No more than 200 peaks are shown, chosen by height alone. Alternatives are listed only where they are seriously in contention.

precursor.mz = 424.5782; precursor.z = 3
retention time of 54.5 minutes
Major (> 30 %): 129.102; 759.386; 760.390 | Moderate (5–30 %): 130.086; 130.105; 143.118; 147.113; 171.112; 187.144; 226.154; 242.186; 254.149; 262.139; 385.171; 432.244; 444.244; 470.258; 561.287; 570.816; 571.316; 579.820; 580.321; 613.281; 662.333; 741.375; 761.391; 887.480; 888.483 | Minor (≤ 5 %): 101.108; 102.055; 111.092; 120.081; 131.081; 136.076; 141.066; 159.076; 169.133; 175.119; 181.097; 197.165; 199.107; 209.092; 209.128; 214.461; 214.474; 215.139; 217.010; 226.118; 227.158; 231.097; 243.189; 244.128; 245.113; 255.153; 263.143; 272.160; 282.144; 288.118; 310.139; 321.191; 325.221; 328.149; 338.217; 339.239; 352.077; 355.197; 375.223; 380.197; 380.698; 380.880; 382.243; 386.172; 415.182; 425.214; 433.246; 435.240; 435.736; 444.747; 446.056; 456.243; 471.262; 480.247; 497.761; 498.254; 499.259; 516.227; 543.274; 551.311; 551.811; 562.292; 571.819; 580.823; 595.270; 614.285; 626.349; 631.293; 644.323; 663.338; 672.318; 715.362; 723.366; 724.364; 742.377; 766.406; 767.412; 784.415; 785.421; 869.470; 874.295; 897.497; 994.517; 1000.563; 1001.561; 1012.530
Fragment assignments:
- y1 +K, 147.113
- y2 +D, 262.139
- y3 +L, 375.223
- y4 +G, 432.244
- y5 +Q(+0.98), 561.287
- y6 +T, 662.333
- y7 +P, 759.386
- y7++, 380.197
- y8 +K, 887.480
- y8++, 444.244
- y9 +L, 1000.563
- y10++ +T, 551.311
- y11++ +G, 579.820
- b2 +IG, 171.112
- b3 +T, 272.160
- b9, 897.497
- y1-H2O, 129.102
- y1-NH3, 130.086
- y2-H2O, 244.128
- y2-NH3, 245.113
- y5-H2O, 543.274
- y6-H2O, 644.323
- y7-H2O, 741.375
- y8-H2O, 869.470
- y8-H2O++, 435.240
- y11-H2O++, 570.816
- b3-H2O, 254.149
- a2, 143.118
- int(GT-CO), 131.081
- int(GT-H2O), 141.066
- int(GT), 159.076
- int(PT-H2O), 181.097
- int(TL-CO), 187.144
- int(PT), 199.107
- int(TL), 215.139
- int(KP), 226.154
- int(TQ(+0.98)), 231.097
- int(LK), 242.186
- int(TQ(+0.98)G), 288.118
- int(PTQ(+0.98)-H2O), 310.139
- int(PTQ(+0.98)), 328.149
- int(LKP), 339.239
- int(PTQ(+0.98)G), 385.171
- int(Q(+0.98)GLD), 415.182
- int(KPTQ(+0.98)), 456.243
- int(PTQ(+0.98)GL), 498.254
- int(PTQ(+0.98)GLD), 613.281
- imm. K, 101.108
- y1-H2O isotope, 130.105
- int(KP) isotope, 227.158
- int(LK) isotope, 243.189
- b3-H2O isotope, 255.153
- y2 isotope, 263.143
- y7++ isotope, 380.698
- int(PTQ(+0.98)G) isotope, 386.172
- y4 isotope, 433.246
- y8++ isotope, 444.747
- int(PTQ(+0.98)GL) isotope, 499.259
- y10++ isotope, 551.811
- y5 isotope, 562.292
- y11-H2O++ isotope, 571.316
- y11-H2O++ 2nd isotope, 571.819
- y11++ isotope, 580.321
- y11++ 2nd isotope, 580.823
- int(PTQ(+0.98)GLD) isotope, 614.285
- y6 isotope, 663.338
- y7-H2O isotope, 742.377
- y7 isotope, 760.390
- y7 2nd isotope, 761.391
- y8 isotope, 888.483
- y9 isotope, 1001.561
Suggested sequence: IGTLKPTQ(+0.98)GLDK
Match probability: 99%
Alternatives: n/a
PTMs: deamidation on Q8 | Elemental formula: C56H98N14O19 | Monoisotopic mass: 1270.7133 Da | Explained intensity: 88% | Bonds covered: 11 of 11 | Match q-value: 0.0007

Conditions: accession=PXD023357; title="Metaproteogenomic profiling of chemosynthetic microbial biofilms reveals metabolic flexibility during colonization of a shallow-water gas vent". Sample details: organism: microbial mat metagenome (Epsilon- and Gammaproteobacteria); material: filamentous microbial biofilm; setting: shallow-water marine gas vent, about 3 m depth; extract: total protein, Laemmli buffer and urea, in-gel trypsin digest; method: label-free nanoLC-MS/MS, C18, Q Exactive HF, data-dependent acquisition. Protease used: trypsin.